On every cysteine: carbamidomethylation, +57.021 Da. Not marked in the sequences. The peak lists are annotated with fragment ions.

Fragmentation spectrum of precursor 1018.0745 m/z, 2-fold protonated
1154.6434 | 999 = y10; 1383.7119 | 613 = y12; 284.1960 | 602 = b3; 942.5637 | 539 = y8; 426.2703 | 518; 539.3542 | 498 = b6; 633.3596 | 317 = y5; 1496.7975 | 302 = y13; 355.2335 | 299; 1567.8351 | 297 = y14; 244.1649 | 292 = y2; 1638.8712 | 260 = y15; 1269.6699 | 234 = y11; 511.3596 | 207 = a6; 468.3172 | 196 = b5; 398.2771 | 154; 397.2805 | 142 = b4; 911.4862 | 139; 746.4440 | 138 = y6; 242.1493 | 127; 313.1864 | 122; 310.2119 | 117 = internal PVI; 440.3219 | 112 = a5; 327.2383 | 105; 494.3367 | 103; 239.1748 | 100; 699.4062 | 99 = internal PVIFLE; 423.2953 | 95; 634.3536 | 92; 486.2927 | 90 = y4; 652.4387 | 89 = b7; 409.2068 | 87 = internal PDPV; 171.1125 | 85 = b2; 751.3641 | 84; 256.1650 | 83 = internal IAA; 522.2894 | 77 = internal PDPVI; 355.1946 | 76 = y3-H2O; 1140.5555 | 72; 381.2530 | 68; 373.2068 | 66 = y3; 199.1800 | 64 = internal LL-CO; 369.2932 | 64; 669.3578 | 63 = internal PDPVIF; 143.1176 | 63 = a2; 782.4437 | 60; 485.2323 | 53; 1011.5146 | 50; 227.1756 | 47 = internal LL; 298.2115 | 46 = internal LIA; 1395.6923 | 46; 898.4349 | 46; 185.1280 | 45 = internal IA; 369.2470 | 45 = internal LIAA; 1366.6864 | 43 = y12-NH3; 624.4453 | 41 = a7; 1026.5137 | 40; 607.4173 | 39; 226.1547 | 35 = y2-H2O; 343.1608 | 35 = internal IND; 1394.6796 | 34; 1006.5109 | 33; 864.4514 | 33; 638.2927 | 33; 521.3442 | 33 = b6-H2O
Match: GLLIAAINDPDPVIFLEPK (0.99)
PTMs: none
Elemental formula: C96H155N21O27
Explained intensity: 73%
Backbone bonds with an ion: 14 of 18
Observed mass: 2034.134 Da

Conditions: Digestion: trypsin. Data were collected with HCD fragmentation on LTQ Orbitrap Elite.